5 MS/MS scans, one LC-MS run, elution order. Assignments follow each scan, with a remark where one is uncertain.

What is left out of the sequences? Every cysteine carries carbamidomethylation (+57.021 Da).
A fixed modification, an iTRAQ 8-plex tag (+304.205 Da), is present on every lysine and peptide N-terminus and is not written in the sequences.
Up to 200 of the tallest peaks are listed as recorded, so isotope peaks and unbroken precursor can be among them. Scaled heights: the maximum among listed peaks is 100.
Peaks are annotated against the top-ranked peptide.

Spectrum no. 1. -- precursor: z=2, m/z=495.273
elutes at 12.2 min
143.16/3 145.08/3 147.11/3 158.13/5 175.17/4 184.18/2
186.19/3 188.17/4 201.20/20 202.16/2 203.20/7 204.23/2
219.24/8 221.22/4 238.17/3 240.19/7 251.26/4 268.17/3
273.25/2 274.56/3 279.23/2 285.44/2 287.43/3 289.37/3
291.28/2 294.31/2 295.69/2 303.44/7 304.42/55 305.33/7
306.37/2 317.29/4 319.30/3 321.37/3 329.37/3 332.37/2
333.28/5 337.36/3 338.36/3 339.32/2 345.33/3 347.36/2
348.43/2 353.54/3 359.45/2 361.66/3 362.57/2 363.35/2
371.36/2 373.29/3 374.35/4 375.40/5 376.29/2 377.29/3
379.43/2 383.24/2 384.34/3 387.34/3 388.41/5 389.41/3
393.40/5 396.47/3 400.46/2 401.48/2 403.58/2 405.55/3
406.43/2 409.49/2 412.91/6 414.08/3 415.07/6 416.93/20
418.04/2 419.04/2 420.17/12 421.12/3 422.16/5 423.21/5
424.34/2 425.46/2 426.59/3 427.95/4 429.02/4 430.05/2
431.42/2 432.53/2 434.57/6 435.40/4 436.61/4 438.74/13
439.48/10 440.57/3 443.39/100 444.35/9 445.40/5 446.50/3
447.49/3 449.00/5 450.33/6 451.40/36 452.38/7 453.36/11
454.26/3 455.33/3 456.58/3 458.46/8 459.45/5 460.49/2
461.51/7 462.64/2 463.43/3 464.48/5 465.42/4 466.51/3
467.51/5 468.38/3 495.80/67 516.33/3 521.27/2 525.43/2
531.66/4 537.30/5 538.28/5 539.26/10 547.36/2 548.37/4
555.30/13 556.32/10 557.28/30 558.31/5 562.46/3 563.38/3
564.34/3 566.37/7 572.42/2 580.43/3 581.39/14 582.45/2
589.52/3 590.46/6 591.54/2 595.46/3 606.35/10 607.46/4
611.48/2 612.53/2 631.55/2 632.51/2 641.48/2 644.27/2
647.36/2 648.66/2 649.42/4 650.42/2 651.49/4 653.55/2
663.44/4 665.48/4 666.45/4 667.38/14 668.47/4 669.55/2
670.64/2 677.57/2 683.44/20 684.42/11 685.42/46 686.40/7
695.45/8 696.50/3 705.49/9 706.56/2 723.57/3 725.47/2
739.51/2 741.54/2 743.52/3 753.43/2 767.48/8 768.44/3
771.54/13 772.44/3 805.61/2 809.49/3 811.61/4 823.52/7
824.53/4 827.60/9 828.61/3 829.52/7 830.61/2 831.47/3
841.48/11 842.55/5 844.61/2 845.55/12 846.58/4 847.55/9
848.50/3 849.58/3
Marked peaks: no assignments
Sequence: no peptide assigned

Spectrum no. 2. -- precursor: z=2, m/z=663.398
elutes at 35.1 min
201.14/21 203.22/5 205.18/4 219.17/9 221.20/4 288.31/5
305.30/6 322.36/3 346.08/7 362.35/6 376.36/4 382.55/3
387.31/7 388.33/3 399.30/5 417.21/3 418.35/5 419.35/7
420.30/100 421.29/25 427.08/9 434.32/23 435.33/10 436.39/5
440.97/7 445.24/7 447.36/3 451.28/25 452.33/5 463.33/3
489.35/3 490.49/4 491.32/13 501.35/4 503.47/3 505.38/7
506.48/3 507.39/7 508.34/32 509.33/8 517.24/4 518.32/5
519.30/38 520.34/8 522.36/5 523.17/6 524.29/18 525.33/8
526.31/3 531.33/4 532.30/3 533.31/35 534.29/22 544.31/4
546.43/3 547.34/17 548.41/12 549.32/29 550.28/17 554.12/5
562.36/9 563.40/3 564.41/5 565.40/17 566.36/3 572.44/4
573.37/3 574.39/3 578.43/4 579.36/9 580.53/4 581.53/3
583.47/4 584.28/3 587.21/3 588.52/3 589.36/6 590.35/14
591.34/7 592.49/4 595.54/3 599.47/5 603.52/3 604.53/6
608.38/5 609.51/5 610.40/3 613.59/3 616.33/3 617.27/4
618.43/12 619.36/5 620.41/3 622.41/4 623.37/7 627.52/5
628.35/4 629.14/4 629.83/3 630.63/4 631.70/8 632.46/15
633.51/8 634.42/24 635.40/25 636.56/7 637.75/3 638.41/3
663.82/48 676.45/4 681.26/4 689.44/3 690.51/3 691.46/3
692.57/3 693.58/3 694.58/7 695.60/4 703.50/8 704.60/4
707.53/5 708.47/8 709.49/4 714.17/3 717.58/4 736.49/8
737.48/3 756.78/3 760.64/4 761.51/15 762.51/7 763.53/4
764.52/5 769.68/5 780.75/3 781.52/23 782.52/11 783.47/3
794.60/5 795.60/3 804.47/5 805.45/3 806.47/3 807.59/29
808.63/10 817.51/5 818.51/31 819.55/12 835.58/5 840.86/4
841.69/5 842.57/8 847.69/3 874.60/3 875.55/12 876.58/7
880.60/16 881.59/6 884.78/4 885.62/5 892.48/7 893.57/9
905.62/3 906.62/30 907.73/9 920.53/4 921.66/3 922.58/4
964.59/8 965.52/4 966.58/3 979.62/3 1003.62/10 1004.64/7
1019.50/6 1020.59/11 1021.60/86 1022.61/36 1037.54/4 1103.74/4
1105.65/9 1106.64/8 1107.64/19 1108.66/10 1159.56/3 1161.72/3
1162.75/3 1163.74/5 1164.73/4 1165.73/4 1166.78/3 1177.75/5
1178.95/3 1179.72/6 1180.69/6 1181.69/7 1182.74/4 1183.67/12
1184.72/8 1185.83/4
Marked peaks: 451.28 is y1 +K | 508.34 is y2 +G | 623.37 is y3 +D | 736.49 is y4 +L | 964.59 is y6 +EV | 491.32 is b2 +GE | 590.35 is b3 +V | 703.50 is b4 +L | 818.51 is b5 +D | 875.55 is b6 +G | 434.32 is y1-NH3 | 463.33 is a2 | 562.36 is a3 | 452.33 is y1 13C | 509.33 is y2 13C | 704.60 is b4 13C | 737.48 is y4 13C | 819.55 is b5 13C | 876.58 is b6 13C | 965.52 is y6 13C
Sequence: GEVLDGK
Match confidence: moderate
Alternative assignments: DAAEAIK (very low)
The evidence is split between these peptides.

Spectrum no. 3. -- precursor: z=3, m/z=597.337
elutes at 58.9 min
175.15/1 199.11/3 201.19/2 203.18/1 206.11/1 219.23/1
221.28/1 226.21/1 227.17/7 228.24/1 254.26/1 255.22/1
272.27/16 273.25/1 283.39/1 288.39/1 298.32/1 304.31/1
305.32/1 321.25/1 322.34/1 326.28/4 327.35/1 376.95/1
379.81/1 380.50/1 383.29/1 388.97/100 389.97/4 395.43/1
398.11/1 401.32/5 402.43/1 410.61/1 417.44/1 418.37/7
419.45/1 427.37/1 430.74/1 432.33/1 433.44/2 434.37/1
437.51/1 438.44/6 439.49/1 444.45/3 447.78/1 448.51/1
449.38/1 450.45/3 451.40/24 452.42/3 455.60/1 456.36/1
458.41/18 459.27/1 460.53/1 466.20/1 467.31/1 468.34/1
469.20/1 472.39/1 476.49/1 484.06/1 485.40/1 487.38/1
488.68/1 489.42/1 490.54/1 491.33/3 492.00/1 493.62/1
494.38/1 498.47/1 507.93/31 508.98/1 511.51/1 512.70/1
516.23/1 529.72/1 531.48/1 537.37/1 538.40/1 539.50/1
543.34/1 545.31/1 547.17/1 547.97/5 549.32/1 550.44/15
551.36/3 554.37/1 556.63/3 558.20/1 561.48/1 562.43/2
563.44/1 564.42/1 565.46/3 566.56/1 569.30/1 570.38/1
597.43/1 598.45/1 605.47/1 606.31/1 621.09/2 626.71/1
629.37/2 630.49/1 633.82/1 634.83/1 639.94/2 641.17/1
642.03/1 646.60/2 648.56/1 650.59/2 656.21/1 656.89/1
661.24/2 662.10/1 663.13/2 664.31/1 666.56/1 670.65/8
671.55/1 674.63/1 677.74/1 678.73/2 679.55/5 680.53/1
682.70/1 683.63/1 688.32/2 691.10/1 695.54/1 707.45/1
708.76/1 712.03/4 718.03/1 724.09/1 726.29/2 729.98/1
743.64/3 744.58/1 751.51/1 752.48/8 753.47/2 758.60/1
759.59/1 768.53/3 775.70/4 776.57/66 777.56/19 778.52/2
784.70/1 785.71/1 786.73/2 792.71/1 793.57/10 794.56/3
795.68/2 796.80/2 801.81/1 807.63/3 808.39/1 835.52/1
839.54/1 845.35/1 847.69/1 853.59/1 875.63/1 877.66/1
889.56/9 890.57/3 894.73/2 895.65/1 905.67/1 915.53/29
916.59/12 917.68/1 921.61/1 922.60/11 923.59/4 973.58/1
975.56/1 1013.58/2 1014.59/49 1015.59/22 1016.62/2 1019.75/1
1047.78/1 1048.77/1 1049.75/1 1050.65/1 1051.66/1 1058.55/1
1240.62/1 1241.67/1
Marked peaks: 451.40 is y1 +K | 550.44 is y2 +V | 776.57 is y4 +PE | 388.97 is y4^2+ | 438.44 is y5^2+ +V | 752.48 is b4 | 915.53 is b5 +Y | 458.41 is b5^2+ | 1014.59 is b6 +V | 507.93 is b6^2+ | 621.09 is b8^2+ +PE | 670.65 is b9^2+ or y9-H2O^2+ | 452.42 is y1 13C | 551.36 is y2 13C | 753.47 is b4 13C | 777.56 is y4 13C | 916.59 is b5 13C | 1015.59 is b6 13C
Sequence: QGDFYVPEVK
Match confidence: high
Formula: C69[13C]14H128N18[15N]2O23
Monoisotopic mass: 1788.9872 Da

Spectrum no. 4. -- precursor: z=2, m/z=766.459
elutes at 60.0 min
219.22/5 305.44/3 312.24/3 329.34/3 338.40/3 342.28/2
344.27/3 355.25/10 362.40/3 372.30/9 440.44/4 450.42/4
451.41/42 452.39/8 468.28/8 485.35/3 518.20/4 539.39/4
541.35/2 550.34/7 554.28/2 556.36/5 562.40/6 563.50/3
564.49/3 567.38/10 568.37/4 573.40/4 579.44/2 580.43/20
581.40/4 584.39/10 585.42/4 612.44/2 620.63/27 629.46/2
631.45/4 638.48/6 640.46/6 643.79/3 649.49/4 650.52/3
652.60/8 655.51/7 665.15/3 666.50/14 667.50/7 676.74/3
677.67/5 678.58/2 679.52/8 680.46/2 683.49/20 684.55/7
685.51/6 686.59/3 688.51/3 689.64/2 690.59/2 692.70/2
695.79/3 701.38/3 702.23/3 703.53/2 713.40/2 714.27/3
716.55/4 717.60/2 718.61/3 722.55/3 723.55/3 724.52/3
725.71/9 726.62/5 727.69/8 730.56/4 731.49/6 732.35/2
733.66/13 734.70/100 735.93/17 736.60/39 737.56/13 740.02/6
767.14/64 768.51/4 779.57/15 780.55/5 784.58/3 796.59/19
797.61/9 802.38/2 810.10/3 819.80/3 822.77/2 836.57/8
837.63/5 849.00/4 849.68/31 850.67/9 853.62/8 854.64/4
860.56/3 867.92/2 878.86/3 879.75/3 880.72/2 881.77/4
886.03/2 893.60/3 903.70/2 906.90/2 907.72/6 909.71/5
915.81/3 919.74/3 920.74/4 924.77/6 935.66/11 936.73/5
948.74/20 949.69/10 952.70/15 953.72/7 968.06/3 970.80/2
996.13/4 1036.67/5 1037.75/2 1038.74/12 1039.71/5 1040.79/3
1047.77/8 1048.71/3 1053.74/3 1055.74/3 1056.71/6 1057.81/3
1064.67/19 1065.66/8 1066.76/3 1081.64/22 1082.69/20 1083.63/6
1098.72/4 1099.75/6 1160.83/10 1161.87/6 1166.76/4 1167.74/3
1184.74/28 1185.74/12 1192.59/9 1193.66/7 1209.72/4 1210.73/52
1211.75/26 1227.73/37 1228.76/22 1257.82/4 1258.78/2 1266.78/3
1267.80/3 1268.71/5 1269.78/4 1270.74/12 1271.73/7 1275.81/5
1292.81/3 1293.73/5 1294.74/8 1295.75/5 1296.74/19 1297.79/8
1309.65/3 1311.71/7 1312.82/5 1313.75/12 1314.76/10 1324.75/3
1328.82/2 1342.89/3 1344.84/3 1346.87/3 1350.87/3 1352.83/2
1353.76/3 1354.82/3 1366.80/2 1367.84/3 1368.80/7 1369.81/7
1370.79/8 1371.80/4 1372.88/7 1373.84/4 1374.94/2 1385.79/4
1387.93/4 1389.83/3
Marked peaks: no assignments
Sequence: no peptide assigned

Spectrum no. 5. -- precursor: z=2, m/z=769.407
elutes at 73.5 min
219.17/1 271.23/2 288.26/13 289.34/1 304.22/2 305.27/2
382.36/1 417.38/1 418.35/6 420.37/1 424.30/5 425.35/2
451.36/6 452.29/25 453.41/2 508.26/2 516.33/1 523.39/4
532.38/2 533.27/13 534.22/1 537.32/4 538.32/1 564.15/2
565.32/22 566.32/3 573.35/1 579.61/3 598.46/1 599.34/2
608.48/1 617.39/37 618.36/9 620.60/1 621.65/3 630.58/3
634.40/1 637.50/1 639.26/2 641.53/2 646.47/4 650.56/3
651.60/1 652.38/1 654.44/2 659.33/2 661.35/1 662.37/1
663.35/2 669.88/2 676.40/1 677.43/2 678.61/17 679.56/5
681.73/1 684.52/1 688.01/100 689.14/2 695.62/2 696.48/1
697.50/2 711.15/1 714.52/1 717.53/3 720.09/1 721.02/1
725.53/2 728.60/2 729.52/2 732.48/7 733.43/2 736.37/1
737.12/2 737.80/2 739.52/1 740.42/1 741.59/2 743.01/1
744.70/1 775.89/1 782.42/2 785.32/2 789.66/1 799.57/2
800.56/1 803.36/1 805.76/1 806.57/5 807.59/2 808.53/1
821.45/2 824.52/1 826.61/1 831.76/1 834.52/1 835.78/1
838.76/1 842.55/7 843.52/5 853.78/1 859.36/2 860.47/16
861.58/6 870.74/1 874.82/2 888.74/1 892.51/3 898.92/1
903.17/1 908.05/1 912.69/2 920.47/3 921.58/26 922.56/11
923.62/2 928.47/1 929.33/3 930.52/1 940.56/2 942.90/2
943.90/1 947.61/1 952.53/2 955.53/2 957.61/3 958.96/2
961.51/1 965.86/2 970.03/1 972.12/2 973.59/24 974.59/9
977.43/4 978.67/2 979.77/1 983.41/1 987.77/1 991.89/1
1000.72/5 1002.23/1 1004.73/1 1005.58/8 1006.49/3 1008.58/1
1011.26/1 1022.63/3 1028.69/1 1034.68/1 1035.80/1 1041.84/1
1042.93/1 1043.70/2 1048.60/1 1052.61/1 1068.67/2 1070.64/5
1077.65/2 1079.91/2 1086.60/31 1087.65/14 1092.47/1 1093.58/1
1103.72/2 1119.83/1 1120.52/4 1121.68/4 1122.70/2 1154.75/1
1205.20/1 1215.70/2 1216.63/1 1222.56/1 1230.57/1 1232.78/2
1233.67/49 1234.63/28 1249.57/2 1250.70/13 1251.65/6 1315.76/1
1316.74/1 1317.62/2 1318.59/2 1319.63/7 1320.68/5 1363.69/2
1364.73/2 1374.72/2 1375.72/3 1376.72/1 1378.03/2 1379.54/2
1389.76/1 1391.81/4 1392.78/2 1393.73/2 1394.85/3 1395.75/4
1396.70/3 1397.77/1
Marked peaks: 732.48 is y5 | 860.47 is y6 +Q | 973.59 is y7 +L | 1120.52 is y8 +M(+15.99) | 418.35 is b1 +I | 565.32 is b2 +M(+15.99) | 678.61 is b3 +L | 806.57 is b4 +Q | 920.47 is b5 +N | 842.55 is y6-H2O | 537.32 is a2 | 650.56 is a3 | 566.32 is b2 13C | 679.56 is b3 13C | 733.43 is y5 13C | 807.59 is b4 13C | 861.58 is y6 13C | 974.59 is y7 13C
Sequence: IM(+15.99)LQNWQER
Match confidence: high
Formula: C60[13C]7H108N19[15N]O19S
Monoisotopic mass: 1536.8026 Da

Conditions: Species sampled: Rattus rattus. The sample: material: INS-1E insulinoma cells; strain: INS-1E. Peptides were generated by digestion with trypsin. Spectra from LTQ Orbitrap Velos, fragmentation method CID. The fragment scans are low resolution (about ±0.5 m/z).